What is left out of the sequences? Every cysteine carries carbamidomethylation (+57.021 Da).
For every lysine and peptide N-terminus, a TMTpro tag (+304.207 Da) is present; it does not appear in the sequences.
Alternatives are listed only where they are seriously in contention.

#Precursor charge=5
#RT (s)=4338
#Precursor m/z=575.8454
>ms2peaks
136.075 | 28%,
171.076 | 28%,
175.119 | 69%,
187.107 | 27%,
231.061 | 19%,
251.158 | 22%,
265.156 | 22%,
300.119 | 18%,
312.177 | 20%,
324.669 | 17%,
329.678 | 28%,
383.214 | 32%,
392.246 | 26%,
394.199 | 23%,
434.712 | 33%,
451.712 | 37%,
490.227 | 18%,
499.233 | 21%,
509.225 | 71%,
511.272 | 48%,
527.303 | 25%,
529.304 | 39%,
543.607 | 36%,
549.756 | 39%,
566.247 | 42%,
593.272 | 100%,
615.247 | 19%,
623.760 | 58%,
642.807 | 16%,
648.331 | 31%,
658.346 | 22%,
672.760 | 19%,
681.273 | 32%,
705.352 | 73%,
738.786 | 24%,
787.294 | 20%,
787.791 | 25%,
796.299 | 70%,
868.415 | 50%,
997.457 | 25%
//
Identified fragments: 175.119 = y1 +R, 312.177 = y2 +H, 383.214 = y3 +A, 511.272 = y4 +Q, 648.331 = y5 +H, 324.669 = y5 2+, 705.352 = y6 +G, 868.415 = y7 +Y, 434.712 = y7 2+, 997.457 = y8 +E, 499.233 = y8 2+, 549.756 = y9 2+ +T, 593.272 = y10 2+ +S, 642.807 = y11 2+ +V, 392.246 = b1 +S, 529.304 = b2 +H, 265.156 = b2 2+, 658.346 = b3 +E, 329.678 = b3 2+, 394.199 = b4 2+ +E, 451.712 = b5 2+ +D, 509.225 = b6 2+ +D, 566.247 = b7 2+ +N, 623.760 = b8 2+ +D, 681.273 = b9 2+ +D, 738.786 = b10 2+ +D, 796.299 = b11 2+ +D, 490.227 = y8-H2O 2+, 615.247 = b8-NH3 2+, 672.760 = b9-NH3 2+, 787.294 = b11-H2O 2+, 787.791 = b11-NH3 2+, 187.107 = internal-VS, 231.061 = internal-DD, 136.075 = Imm-Y
Call: SHEEDDNDDDDVSTEYGHQAHR - firm
Mods: only the fixed ones | Formula: C109[13C]7H168N34[15N]2O50 | Monoisotopic mass: 2874.1886 Da | Precursor mass error: +0.7 ppm | Explained intensity: 91% | Protein: Sarcoplasmic reticulum histidine-rich calcium-binding protein (HRC, P23327) | Protein positions: 299-320 | Species: Homo sapiens | Observed mass: 2874.191 Da | Order not shown by the fragments: none

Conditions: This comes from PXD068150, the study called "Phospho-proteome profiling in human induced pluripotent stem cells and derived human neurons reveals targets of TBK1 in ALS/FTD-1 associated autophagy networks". Organism: Homo sapiens. Sample conditions: method: TMTpro 18-plex, Orbitrap HCD MS2. Digestion of the proteins employed trypsin. Fragmentation used: HCD.